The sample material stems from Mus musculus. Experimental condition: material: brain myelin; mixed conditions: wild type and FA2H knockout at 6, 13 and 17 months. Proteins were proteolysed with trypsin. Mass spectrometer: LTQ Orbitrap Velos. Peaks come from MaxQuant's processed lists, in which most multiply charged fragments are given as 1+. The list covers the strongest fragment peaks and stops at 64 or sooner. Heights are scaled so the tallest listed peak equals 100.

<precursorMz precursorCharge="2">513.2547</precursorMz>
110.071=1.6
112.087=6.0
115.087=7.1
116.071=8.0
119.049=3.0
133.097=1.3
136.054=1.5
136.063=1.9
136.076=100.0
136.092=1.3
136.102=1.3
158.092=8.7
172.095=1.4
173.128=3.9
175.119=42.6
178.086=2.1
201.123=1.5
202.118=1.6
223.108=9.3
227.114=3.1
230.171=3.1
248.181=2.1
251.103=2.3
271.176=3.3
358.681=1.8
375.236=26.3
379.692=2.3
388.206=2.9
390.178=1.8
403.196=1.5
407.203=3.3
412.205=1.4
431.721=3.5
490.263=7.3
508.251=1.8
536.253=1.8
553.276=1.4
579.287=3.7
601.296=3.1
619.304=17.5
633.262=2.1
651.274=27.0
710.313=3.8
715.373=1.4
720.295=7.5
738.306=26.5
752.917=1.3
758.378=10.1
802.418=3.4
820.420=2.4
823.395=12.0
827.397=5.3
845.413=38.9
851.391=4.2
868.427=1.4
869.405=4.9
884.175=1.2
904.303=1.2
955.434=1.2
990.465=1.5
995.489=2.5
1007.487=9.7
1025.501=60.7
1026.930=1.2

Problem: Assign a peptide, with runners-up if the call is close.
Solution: YSREDSIR
Conf.: 0.99

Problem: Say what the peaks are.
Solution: imm R-NH3 (112.09); imm Y (136.08); y1-NH3 (158.09); int. SI-CO (173.13); y1 (175.12); int. SI (201.12); a2 (223.11); b2 (251.10); y2-NH3 (271.18); y3 (375.24); y6-NH3++ (379.69); y6++ (388.21); b3-NH3 (390.18); b3 (407.20); y7++ (431.72); y4 (490.26); y5-H2O (601.30); y5 (619.30); b5-H2O (633.26); b5 (651.27); a6 (710.31); b6-H2O (720.30); b6 (738.31); y6-NH3 (758.38); a7 (823.40); y7-NH3 (845.41); b7 (851.39); precursor (1025.50)

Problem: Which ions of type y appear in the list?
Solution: y1, y3, y4, y5, y6 and y7.

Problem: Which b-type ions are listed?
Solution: b2, b3, b5, b6 and b7.

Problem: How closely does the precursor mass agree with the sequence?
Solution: theoretical_mz=513.2542; error=+1.0 ppm.